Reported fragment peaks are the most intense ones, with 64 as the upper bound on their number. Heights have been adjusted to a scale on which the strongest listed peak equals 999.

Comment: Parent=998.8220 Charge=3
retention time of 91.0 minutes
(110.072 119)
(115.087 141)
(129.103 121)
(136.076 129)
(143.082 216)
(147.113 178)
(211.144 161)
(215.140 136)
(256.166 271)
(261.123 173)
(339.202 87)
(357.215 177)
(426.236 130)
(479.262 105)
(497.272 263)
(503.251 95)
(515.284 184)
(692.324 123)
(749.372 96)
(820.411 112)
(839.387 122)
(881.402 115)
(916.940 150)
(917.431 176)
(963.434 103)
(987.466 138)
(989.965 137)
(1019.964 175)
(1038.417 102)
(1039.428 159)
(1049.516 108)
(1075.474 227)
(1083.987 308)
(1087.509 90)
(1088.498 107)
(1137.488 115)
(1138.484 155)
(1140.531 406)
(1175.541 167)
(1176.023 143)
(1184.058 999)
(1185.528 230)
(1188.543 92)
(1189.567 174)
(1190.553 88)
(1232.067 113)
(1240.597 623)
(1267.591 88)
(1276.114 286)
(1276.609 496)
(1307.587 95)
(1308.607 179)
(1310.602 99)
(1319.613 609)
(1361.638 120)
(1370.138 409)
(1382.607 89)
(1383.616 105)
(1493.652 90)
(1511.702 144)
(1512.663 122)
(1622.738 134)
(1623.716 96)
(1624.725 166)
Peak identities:
1184.058: y19^2+
1240.597: y20^2+
1319.613: y22^2+
1276.609: y21^2+ isotope
1370.138: y23^2+
1140.531: y18^2+
1083.987: y17^2+
1276.114: y21^2+
256.166: b3
497.272: b6-H2O
1075.474: y17-NH3^2+
143.082: b2
515.284: b6
147.113: y1
357.215: b4
1019.964: y16^2+
1175.541: y19-NH3^2+
1624.725: y13
115.087: a2
215.140: int(LT)
426.236: b5-H2O
136.076: imm Y
129.103: y1-H2O
1361.638: y23-NH3^2+
110.072: imm H
881.402: y14^2+
1232.067: y20-NH3^2+
820.411: y6
1049.516: y8
1383.616: y11 isotope
1310.602: y22-H2O^2+
749.372: y5
1493.652: y12-H2O
1382.607: y11
1267.591: y21-NH3^2+
339.202: b4-H2O
First choice: AALTSALSIQNYHLECTETQAWMREK
Reliability: confident, 99%
PTMs: none; Elemental formula: C129H204N36O42S2; Explained intensity: 69%; Bond coverage: 16 of 25; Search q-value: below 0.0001; Organism: Mus musculus; Neutral mass: 2993.444 Da; Order not shown by the fragments: N11-Y12, L14-E15, C16-E18, T19-Q20, W22-E25

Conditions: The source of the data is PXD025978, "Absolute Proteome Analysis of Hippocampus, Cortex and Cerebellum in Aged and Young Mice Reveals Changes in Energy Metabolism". Sample origin: Mus musculus. Sample conditions: strain: C57BL/10J; extract: SDS lysate, MED FASP LysC and trypsin digest. The protease here was trypsin. Acquired on Q Exactive HF with HCD.